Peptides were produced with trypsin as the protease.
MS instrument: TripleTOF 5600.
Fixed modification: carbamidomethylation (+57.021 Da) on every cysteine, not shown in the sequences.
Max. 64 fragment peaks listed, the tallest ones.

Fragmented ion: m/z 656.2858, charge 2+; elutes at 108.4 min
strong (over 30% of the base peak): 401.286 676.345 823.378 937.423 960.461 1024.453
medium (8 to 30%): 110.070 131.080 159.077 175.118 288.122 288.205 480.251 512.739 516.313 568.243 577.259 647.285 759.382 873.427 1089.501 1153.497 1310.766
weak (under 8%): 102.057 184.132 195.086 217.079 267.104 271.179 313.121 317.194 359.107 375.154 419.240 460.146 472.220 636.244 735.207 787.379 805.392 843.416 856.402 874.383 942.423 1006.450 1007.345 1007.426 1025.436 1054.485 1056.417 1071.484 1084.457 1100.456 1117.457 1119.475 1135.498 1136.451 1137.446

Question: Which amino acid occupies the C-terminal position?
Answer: Arginine (R)

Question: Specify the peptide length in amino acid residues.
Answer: A total of 11 residues.

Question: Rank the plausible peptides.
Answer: SAESNM[Oxidation]CDLLR
Certainty: firm, 99%

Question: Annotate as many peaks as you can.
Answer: 175.118: y1, 288.205: y2, 401.286: y3, 516.313: y4, 676.345: y5, 823.378: y6, 937.423: y7, 1024.453: y8, 512.739: y8^2, 1153.497: y9, 577.259: y9^2, 159.077: b2, 288.122: b3, 375.154: b4, 1137.446: b10, 271.179: y2-17, 759.382: y6-64, 873.427: y7-64, 960.461: y8-64, 1006.450: y8-18, 1007.426: y8-17, 1089.501: y9-64, 1135.498: y9-18, 1136.451: y9-17, 568.243: y9-18^2, 1007.345: b9-17, 131.080: a2, 647.285: precursor-18^2

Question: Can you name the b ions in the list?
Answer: b2, b3, b4 and b10.